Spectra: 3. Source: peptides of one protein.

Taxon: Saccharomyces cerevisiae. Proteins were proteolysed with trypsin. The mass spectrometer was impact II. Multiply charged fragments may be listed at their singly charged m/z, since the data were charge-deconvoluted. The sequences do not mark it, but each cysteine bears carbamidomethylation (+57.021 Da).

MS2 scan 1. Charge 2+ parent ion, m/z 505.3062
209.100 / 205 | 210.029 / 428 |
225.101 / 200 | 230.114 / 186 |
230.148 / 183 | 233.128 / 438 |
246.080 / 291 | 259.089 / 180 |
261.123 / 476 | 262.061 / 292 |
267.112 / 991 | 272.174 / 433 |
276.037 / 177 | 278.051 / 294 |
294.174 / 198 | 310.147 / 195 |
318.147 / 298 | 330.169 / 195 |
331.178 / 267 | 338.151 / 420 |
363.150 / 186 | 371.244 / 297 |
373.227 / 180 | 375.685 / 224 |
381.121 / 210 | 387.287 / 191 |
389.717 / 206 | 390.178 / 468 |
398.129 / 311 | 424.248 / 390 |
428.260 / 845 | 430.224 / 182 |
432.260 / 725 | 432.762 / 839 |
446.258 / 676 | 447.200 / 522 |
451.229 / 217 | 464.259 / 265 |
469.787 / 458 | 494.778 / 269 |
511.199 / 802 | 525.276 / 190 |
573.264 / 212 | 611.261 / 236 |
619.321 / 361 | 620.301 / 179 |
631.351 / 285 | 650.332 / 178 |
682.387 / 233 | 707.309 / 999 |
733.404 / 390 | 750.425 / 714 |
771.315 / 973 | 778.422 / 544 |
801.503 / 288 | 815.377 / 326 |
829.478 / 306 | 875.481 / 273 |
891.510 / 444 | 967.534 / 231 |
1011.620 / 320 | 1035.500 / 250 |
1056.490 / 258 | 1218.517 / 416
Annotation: y7 (801.503) | y8^2+ +H (469.787) | b2 +AH (209.100) | b3 +E (338.151) | b4 +I (451.229) | b7 +VSL (750.425) | b8^2+ +L (432.260) | b6-H2O (619.321) | a3 (310.147)
Likeliest peptide: AHEIVSLLK
Match confidence: 98%
Alternative assignments: none

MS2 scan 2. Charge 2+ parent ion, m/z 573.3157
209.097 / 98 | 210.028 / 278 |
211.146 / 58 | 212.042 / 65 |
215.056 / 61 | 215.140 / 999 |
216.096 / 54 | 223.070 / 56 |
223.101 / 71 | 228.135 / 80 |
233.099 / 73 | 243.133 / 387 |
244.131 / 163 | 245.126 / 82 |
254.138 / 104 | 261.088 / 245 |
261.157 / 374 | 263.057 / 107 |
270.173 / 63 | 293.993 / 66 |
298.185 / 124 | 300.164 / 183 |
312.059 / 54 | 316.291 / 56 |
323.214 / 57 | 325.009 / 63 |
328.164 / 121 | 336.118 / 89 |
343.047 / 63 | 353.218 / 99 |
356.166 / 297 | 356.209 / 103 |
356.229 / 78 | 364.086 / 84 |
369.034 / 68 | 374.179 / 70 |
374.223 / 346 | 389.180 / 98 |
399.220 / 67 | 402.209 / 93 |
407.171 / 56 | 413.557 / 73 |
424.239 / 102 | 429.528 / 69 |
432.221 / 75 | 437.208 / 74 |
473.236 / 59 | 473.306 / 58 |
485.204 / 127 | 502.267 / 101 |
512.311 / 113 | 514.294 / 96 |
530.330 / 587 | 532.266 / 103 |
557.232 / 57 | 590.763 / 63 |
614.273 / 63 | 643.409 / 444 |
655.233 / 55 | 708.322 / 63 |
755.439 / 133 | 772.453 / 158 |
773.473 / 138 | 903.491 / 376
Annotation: y2 +NK (261.157) | y4 +VL (473.306) | y5 +G (530.330) | y6 +L (643.409) | y7 +E (772.453) | y8 +M (903.491) | b2 +EL (243.133) | b3 +M (374.179) | y2-NH3 (244.131) | y3-H2O (356.229) | y7-NH3 (755.439) | b3-H2O (356.166) | b4-H2O (485.204) | a2 (215.140) | int LN (228.135) | int ME (261.088) | int ELGV (399.220)
Likeliest peptide: ELMELGVLNK
Match confidence: 99%
Alternative assignments: none

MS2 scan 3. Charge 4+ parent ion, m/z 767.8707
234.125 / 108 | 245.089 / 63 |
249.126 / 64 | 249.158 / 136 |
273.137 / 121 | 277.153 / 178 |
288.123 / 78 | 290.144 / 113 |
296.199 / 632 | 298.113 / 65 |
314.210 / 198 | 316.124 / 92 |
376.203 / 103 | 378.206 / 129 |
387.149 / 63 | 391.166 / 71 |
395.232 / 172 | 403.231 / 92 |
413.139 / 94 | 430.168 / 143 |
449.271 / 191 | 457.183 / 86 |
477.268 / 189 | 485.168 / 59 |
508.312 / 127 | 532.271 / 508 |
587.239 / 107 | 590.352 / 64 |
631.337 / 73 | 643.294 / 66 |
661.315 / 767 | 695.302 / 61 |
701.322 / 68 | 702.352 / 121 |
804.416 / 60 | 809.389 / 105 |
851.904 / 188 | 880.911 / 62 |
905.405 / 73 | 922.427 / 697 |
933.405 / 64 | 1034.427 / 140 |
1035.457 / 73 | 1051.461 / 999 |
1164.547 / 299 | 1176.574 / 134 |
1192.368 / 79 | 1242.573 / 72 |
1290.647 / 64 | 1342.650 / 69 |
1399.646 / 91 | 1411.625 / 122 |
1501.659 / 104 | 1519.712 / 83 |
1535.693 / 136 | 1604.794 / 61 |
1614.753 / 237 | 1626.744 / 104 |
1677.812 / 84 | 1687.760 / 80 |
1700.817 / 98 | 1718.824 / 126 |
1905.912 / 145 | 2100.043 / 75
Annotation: y2 +DR (290.144) | y3 +L (403.231) | y4 +E (532.271) | y5 +E (661.315) | y7 +NF (922.427) | y8 +E (1051.461) | y9 +L (1164.547) | b3 +VTL (314.210) | b4 +Y (477.268) | b5 +L (590.352) | b10 (1176.574) | b12^2+ +IN (702.352) | b14 +SN (1604.794) | b15 +N (1718.824) | y5-H2O (643.294) | y7-NH3 (905.405) | y8-NH3 (1034.427) | b3-H2O (296.199) | b15-H2O (1700.817) | a4 (449.271) | int LY-CO (249.158) | int LY (277.153) | int NSN-H2O (298.113) | int NSN (316.124) | int NSNN (430.168)
Likeliest peptide: VTLYLDDKNNINSNNWLENFEELDR
Match confidence: 99%
Alternative assignments: none

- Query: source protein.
  Altered inheritance of mitochondria protein 23, mitochondrial (AIM23, P47015).

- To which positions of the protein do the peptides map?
  ELMELGVLNK (189-198), AHEIVSLLK (231-239), VTLYLDDKNNINSNNWLENFEELDR (244-268).

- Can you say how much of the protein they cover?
  Covered: 44 of 356 residues = 12%.